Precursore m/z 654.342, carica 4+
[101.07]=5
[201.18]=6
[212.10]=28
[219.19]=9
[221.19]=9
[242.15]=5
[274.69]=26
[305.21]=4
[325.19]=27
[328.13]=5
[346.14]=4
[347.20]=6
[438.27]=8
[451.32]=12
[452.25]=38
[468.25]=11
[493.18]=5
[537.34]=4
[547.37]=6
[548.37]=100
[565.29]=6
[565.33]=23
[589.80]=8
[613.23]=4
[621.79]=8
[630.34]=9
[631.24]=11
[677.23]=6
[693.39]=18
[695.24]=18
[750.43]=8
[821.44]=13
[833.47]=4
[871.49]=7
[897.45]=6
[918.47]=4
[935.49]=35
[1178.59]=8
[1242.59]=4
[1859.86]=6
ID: [iTRAQ8plex]-M[Oxidation]IQQNPNLLPTM[Oxidation]M[Oxidation]SDPK[iTRAQ8plex] (moderate); [iTRAQ8plex]-M[Oxidation]IQQNPNLLP[Oxidation]TMM[Oxidation]SDPK[iTRAQ8plex] (very low); [iTRAQ8plex]-M[Oxidation]IQQNPNLLP[Oxidation]TM[Oxidation]MSDPK[iTRAQ8plex] (very low)
Fragment matches, assuming the first: {"101.07": "imm(Q)", "212.10": "int. NP", "242.15": "int. IQ", "274.69": "y2(2+)", "325.19": "int. PNL", "328.13": "int. PTM[Oxidation]-18", "346.14": "int. PTM[Oxidation]", "438.27": "int. PNLL", "451.32": "y1", "452.25": "b1", "493.18": "int. PTM[Oxidation]M[Oxidation]", "537.34": "a2", "548.37": "y2", "565.33": "b2", "589.80": "y8-64(2+)", "621.79": "y8(2+)", "693.39": "b3", "695.24": "int. PTM[Oxidation]M[Oxidation]SD", "750.43": "y4", "821.44": "b4", "833.47": "y5-64", "871.49": "b5-64", "897.45": "y5", "918.47": "b5-17", "935.49": "b5", "1178.59": "y8-64", "1242.59": "y8"}

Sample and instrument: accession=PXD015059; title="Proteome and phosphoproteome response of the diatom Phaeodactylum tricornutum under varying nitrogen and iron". The sample was sourced from Phaeodactylum tricornutum. Sample conditions: material: cells; fraction: fraction 1. Analysis was carried out on LTQ Orbitrap Velos.